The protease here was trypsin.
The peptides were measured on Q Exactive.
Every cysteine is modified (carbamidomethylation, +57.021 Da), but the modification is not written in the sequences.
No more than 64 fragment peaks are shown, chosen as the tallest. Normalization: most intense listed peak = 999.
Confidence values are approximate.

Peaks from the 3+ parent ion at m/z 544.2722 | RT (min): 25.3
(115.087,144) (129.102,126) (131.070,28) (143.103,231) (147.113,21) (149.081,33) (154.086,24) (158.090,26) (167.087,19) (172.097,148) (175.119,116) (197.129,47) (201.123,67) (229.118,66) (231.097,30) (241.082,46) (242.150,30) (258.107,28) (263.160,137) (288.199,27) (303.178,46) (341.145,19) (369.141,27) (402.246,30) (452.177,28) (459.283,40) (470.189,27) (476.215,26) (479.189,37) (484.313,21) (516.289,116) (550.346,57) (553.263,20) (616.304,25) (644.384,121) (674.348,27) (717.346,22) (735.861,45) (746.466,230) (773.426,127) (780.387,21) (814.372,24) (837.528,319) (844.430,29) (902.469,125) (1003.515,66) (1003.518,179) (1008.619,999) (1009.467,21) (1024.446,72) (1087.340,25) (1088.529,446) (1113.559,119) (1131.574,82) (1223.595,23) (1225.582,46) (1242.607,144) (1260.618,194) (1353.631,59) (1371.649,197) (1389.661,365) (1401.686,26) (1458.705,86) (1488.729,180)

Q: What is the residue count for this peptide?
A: Residue count: 14.

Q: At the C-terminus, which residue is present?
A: It is arginine (R).

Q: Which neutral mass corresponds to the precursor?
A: 1629.795 Da [(m/z − 1.00728) × 3].

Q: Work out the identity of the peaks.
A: 175.119 y1 +R | 303.178 y2 +Q | 402.246 y3 +V | 516.289 y4 +N | 644.384 y5 +K | 773.426 y6 +E | 902.469 y7 +E | 1003.518 y8 +T | 1131.574 y9 +Q | 1260.618 y10 +E | 1389.661 y11 +E | 1488.729 y12 +V | 780.387 y13^2 +A | 242.150 b3 +AAV | 1113.559 y9-H2O | 1242.607 y10-H2O | 1371.649 y11-H2O | 735.861 y12-H2O^2 | 115.087 a2

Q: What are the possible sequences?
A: AAVEEQTEEKNVQR, 99%

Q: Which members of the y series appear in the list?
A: y1, y2, y3, y4, y5, y6, y7, y8, y9, y10, y11, y12 and y13.